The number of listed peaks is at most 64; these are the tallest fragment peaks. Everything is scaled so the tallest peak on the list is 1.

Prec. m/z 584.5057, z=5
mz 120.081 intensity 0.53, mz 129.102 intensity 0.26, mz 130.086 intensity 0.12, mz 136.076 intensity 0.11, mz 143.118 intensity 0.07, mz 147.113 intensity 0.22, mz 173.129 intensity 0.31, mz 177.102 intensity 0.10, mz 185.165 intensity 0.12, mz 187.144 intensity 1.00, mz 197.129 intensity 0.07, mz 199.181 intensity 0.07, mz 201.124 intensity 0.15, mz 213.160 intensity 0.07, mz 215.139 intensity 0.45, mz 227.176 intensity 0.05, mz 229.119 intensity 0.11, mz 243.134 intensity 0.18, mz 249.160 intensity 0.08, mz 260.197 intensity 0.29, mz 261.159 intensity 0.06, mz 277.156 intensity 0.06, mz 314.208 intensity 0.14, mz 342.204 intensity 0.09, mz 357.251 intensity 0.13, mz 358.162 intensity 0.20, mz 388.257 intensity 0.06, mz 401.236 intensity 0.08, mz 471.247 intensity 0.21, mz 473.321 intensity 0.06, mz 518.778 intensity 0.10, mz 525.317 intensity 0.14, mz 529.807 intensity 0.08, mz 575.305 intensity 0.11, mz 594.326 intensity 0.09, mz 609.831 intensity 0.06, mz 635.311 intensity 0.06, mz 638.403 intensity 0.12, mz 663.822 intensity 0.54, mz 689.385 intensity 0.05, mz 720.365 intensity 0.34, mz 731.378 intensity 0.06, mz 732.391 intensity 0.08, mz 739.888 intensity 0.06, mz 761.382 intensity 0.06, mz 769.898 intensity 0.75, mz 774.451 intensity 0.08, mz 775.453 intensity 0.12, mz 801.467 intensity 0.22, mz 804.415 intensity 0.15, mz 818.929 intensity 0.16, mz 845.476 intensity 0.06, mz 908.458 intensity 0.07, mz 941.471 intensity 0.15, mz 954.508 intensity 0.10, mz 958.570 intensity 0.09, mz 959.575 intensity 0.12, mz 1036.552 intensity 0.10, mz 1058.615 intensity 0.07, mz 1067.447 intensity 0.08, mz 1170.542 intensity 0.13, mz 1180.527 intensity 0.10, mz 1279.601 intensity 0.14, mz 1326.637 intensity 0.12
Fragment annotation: -
Sequences that fit: unassigned

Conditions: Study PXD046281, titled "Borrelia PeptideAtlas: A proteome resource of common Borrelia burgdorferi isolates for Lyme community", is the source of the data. Sample species: Borreliella burgdorferi. The sample: run type: fraction series; strain: B31-5A4; extract: total proteome, high pH reversed-phase fractionation; fraction: fraction 10.